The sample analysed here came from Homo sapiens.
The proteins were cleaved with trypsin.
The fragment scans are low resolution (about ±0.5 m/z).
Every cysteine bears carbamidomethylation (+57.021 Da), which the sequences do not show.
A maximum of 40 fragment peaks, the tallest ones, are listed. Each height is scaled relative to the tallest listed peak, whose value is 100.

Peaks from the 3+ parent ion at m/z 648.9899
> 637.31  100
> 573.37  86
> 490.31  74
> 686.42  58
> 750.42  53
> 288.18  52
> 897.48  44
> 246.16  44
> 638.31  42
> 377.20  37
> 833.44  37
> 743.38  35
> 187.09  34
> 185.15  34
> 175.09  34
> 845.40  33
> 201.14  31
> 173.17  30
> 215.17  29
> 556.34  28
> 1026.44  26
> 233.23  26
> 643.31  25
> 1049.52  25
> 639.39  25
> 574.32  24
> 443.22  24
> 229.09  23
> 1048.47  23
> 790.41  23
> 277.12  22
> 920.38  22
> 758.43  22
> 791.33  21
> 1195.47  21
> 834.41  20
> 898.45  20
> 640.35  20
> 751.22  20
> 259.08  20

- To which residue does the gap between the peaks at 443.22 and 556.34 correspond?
  The match is leucine or isoleucine (L/I): gap 113.12, residue mass 113.08.

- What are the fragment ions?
  637.31 → y5
490.31 → y4
750.42 → y6
897.48 → y7
246.16 → y2
638.31 → y5 isotope
377.20 → y3
187.09 → b2
175.09 → y1
556.34 → b5
1026.44 → y8
643.31 → b6
443.22 → b4
229.09 → y2-NH3
1048.47 → b9
790.41 → b7
1195.47 → b10
898.45 → y7 isotope
751.22 → y6 isotope

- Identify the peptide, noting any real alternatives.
  ADKQLSFEEFIM(+15.99)LMAR
Confidence: 99%
Lower-ranked matches: none close